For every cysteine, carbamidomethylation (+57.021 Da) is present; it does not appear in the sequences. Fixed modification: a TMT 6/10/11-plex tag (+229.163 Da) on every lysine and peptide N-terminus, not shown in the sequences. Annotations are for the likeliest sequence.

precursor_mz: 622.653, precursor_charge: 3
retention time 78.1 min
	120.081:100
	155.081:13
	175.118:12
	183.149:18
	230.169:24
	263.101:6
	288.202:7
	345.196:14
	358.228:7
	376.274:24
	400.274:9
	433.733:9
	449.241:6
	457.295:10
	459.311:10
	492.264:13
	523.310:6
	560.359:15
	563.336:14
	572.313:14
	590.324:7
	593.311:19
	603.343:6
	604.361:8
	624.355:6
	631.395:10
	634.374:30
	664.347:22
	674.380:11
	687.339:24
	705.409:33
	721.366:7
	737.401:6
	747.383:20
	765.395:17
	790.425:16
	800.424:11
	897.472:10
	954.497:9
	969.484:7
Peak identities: 120.081 immonium F; 155.081 int GP; 175.118 y1; 230.169 intact tag; 345.196 b1; 449.241 y8 2+; 492.264 b2; 572.313 y5; 593.311 b3; 664.347 b4; 687.339 y6; 737.401 a5; 747.383 b5-H2O; 765.395 b5; 800.424 y7; 897.472 y8; 954.497 y9; 969.484 b7
Match: DFTATFGPLDS(-18.01)LNTR
Assignment confidence: 45%
Could also be: DFTATFGPLDSLNT(-18.01)R (confidence 30%); DFTATFGPLD(-18.01)SLNTR (confidence 10%)
Neutral mass: 1864.937 Da

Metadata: The origin of the sample is Mus musculus. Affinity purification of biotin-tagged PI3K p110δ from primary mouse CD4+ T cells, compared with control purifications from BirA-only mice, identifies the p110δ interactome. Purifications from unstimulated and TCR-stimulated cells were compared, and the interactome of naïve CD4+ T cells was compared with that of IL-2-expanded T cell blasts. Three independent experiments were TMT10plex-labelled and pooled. Recorded for this sample: material: CD4+ T cell blasts; extract: streptavidin affinity purification; mixed: p110δ-AviTag vs control pull-down, unstimulated vs TCR-stimulated. Proteins were digested with trypsin. Fragment spectra were generated by HCD and measured on Q Exactive Plus.